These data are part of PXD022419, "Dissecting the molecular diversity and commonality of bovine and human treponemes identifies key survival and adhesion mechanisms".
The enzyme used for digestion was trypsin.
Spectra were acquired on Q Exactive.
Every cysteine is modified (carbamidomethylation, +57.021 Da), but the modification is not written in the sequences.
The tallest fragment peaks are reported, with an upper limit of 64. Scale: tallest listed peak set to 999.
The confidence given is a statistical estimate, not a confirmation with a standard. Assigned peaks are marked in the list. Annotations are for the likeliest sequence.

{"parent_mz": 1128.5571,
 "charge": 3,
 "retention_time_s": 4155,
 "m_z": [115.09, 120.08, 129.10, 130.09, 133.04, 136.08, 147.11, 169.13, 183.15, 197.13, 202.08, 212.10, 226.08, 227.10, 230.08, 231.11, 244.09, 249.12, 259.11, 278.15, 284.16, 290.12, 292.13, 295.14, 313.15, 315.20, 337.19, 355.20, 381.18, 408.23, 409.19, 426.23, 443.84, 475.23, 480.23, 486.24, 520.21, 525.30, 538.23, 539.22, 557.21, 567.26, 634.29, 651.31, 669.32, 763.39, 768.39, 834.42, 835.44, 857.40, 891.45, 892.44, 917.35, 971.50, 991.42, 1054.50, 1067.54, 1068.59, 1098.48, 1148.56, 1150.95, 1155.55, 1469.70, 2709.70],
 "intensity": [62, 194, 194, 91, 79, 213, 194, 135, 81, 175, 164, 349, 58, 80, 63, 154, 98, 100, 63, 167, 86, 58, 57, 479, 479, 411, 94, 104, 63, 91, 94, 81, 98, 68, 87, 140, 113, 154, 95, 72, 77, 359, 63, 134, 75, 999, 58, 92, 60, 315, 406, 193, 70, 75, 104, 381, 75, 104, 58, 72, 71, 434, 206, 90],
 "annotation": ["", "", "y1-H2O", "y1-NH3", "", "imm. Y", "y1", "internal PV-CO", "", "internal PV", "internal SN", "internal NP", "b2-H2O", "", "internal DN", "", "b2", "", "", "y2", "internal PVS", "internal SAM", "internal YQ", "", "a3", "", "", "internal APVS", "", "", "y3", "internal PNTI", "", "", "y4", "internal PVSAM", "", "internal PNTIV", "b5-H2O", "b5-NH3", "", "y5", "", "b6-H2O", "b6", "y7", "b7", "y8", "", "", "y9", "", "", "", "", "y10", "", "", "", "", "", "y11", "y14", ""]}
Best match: ENPNTIVVAGGDNYQGTAISNLTYGAPVSAMMK
Confidence: high
Other candidates: n/a
PTMs: none | Chemical formula: C145H231N39O50S2 | Mass error: +9.5 ppm | Matched intensity: 64% | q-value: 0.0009 | From protein: 5'-Nucleotidase C-terminal domain-containing protein (HMPREF9195_01411, A0AA87NRB0) | Residues: 89-121 | Neutral mass: 3382.649 Da | Order not fixed by the main ion series: E1-N2, P3-I6, V8-I19, S20-L22, P27-V28